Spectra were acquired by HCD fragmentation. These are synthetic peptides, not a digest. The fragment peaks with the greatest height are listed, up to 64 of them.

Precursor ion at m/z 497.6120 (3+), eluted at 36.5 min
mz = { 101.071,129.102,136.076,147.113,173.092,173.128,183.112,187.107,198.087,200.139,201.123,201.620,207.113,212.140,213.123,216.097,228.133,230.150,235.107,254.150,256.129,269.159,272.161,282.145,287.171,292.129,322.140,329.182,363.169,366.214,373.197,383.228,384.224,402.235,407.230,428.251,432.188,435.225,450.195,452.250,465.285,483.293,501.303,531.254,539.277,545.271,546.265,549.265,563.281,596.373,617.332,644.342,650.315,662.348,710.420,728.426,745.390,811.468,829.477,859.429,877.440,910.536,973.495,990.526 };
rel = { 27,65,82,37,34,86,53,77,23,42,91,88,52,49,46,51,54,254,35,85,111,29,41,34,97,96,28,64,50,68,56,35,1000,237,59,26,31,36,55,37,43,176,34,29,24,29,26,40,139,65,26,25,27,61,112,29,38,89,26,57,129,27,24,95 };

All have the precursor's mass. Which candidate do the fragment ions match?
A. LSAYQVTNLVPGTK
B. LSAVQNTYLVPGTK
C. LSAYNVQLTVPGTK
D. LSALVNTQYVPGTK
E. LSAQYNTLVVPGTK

LSAYQVTNLVPGTK, listed as A. Looking at matched b and y ions, we get 13 for A, 8 for B, 9 for C, 7 for D and 8 for E.

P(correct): 99%
Peaks accounted for: 101.07 is immonium Q | 129.10 is y1-H2O | 136.08 is immonium Y | 147.11 is y1 | 173.13 is a2 | 183.11 is b2-H2O | 198.09 is TN-H2O internal | 200.14 is QV-CO internal | 201.12 is b2 | 201.62 is y4²⁺ | 207.11 is AY-CO internal | 216.10 is TN internal | 228.13 is QV internal | 230.15 is y2-H2O | 235.11 is AY internal | 254.15 is b3-H2O | 256.13 is PGT internal | 272.16 is b3 | 287.17 is y3-H2O | 292.13 is YQ internal | 322.14 is SAY internal | 329.18 is QVT internal | 363.17 is AYQ internal | 384.22 is y4-H2O | 402.24 is y4 | 407.23 is a4 | 428.25 is VTNL internal | 435.23 is b4 | 450.20 is SAYQ internal | 483.29 is y5-H2O | 501.30 is y5 | 545.27 is b5-H2O | 563.28 is b5 | 596.37 is y6-H2O | 644.34 is b6-H2O | 662.35 is b6 | 710.42 is y7-H2O | 728.43 is y7 | 745.39 is b7-H2O | 811.47 is y8-H2O | 829.48 is y8 | 859.43 is b8-H2O | 877.44 is b8 | 910.54 is y9-H2O | 973.50 is b9-NH3 | 990.53 is b9